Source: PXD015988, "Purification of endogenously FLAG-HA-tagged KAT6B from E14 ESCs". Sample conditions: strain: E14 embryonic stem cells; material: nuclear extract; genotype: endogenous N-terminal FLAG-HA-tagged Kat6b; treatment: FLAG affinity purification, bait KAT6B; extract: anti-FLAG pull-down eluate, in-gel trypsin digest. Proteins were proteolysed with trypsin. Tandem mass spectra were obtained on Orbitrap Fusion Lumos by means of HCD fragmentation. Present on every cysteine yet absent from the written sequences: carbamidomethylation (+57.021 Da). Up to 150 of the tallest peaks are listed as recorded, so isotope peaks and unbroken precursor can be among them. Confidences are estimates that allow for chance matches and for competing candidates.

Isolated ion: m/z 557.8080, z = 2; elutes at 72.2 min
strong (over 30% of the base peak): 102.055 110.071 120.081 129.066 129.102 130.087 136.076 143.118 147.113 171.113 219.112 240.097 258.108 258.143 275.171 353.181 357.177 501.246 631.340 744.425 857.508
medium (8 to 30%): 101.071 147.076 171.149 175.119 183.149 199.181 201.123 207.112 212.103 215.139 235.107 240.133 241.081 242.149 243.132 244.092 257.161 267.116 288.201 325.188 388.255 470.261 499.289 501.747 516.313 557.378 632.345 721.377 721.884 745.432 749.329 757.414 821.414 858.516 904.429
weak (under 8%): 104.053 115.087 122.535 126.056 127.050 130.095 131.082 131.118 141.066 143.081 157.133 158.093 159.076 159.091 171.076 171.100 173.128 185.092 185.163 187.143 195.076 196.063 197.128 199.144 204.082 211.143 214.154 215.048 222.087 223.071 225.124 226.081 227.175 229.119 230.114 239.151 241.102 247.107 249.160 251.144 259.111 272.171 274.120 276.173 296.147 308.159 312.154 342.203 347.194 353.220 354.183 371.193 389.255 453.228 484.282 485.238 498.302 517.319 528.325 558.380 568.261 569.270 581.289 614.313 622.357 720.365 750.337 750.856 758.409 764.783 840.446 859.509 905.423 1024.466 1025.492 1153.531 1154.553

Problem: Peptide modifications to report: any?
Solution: No, none to report.

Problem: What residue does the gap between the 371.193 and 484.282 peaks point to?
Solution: Gap: 113.089 | Match: leucine or isoleucine (L/I) | Residue mass: 113.084

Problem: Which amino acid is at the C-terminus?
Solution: K = lysine.

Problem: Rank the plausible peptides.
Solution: EQLLDQLQK (high)

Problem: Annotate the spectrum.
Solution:
m/z 101.071: Q immonium
m/z 102.055: a1
m/z 129.102: y1-H2O
m/z 130.087: y1-NH3
m/z 147.113: y1
m/z 230.114: a2
m/z 240.097: b2-H2O
m/z 241.081: b2-NH3
m/z 241.102: b2-H2O M+1
m/z 257.161: y2-H2O
m/z 258.108: b2
m/z 258.143: y2-NH3
m/z 259.111: b2 M+1
m/z 275.171: y2
m/z 276.173: y2 M+1
m/z 342.203: int LLD
m/z 353.181: b3-H2O
m/z 354.183: b3-H2O M+1
m/z 357.177: int LDQ
m/z 371.193: b3
m/z 388.255: y3
m/z 389.255: y3 M+1
m/z 470.261: int QLLD
m/z 484.282: b4
m/z 485.238: int DQLQ
m/z 498.302: y4-H2O
m/z 499.289: y4-NH3
m/z 516.313: y4
m/z 517.319: y4 M+1
m/z 581.289: b5-H2O
m/z 614.313: y5-NH3
m/z 631.340: y5
m/z 632.345: y5 M+1
m/z 744.425: y6
m/z 745.432: y6 M+1
m/z 840.446: b7
m/z 857.508: y7
m/z 858.516: y7 M+1
Probable co-eluting peptide: GIAYIEFKSEADAEK/3 at m/z 557.61, with b2 171.113, b3 242.149, y3 347.194, y7 749.329, y10 1153.531